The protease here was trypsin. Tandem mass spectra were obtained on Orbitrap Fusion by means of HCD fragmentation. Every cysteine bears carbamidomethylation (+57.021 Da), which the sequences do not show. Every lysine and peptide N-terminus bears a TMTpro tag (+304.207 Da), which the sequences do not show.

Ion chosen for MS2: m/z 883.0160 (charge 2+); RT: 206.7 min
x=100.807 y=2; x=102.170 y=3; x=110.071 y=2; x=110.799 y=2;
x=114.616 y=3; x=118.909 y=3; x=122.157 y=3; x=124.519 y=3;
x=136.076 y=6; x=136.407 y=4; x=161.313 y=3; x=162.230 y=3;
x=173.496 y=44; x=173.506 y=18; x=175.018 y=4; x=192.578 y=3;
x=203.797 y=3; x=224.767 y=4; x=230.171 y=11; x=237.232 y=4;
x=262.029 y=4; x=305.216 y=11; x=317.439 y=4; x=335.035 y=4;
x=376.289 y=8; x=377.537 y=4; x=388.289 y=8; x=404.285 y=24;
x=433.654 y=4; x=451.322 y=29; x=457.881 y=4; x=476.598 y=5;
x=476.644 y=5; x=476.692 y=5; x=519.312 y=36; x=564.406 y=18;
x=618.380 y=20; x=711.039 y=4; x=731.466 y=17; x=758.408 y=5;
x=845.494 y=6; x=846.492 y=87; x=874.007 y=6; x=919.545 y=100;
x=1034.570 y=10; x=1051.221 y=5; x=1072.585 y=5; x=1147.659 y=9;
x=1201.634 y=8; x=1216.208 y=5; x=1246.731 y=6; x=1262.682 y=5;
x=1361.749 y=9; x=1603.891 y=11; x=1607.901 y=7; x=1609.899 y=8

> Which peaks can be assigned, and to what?
451.322 = y1 +K; 564.406 = y2 +L; 919.545 = y5 +PEE; 1034.570 = y6 +D; 1147.659 = y7 +L; 1246.731 = y8 +V; 1361.749 = y9 +D; 404.285 = b1 +V; 519.312 = b2 +D; 618.380 = b3 +V; 731.466 = b4 +L; 846.492 = b5 +D; 1072.585 = b7 +PE; 1201.634 = b8 +E; 376.289 = a1; 874.007 = precursor-H2O(2+); 305.216 = whole tag

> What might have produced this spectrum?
{"VDVLDPEELK": "99%"}